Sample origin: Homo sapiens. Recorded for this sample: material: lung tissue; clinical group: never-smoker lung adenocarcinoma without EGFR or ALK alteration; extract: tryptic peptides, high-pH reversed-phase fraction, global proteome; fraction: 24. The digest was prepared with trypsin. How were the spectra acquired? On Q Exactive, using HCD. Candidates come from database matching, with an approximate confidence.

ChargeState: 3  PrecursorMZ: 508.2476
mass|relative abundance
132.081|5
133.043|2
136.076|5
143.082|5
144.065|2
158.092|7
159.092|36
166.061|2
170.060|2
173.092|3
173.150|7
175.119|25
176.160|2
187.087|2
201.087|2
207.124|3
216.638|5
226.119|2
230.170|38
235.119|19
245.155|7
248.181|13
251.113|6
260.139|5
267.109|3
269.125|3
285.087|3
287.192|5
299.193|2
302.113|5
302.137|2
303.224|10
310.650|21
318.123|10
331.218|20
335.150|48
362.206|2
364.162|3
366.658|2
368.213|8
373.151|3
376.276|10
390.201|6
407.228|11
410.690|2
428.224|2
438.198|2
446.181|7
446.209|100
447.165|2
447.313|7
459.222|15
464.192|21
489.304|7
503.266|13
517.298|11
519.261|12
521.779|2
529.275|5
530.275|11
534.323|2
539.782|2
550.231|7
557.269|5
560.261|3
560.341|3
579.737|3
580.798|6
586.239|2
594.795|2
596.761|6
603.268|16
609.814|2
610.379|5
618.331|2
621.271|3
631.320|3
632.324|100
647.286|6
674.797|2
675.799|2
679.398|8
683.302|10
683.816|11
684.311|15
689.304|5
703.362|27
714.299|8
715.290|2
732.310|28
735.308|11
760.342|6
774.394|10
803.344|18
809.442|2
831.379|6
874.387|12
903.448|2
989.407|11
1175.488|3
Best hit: [+229.1629]-TWDAAEREC[+57.0215]R
Reliability: very high, 99%
Modifications: a TMT 6/10/11-plex tag on the N-terminus and carbamidomethylation on C9
Error: +0.8 ppm
Protein: Versican core protein (VCAN, P13611)
Position in protein: 3189-3198
Stretches of unproven order: none
Peak labels: 175.119 -> y1; 335.150 -> y2; 464.192 -> y3; 310.650 -> y4(2+); 410.690 -> y6(2+); 446.209 -> y7(2+); 596.761 -> y9(2+); 331.218 -> b1; 517.298 -> b2; 632.324 -> b3; 703.362 -> b4; 774.394 -> b5; 903.448 -> b6; 530.275 -> b7(2+); 594.795 -> b8(2+); 158.092 -> y1-17; 318.123 -> y2-17; 446.181 -> y3-18; 447.165 -> y3-17; 603.268 -> y4-17; 302.137 -> y4-17(2+); 732.310 -> y5-17; 366.658 -> y5-17(2+); 803.344 -> y6-17; 874.387 -> y7-17; 989.407 -> y8-17; 1175.488 -> y9-17; 303.224 -> a1; 489.304 -> a2; 143.082 -> int AA; 173.092 -> int AE-28; 201.087 -> int AE; 302.113 -> int WD; 373.151 -> int WDA; 428.224 -> int AAER; 133.043 -> imm C(cam); 159.092 -> imm W; 230.170 -> whole tag